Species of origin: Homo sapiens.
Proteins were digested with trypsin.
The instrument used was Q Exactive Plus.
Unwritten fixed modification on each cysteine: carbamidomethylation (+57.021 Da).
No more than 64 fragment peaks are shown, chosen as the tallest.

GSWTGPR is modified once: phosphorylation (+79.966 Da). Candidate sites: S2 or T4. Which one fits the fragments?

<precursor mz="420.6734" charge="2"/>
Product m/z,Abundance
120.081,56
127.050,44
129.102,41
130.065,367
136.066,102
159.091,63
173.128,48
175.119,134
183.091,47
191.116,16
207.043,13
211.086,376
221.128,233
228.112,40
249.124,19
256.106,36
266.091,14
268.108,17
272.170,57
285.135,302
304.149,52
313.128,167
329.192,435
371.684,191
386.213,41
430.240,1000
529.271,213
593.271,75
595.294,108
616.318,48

A fit to y4 at 430.240 and y5 at 616.318 is obtained with S2 and not with T4. The site is S2: GS(+79.97)WTGPR.

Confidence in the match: 0.99
Peak identities:
- 127.050: b2-H3PO4
- 159.091: W immonium
- 175.119: y1
- 272.170: y2
- 313.128: b3-H3PO4
- 329.192: y3
- 371.684: parent-H3PO4++
- 430.240: y4
- 616.318: y5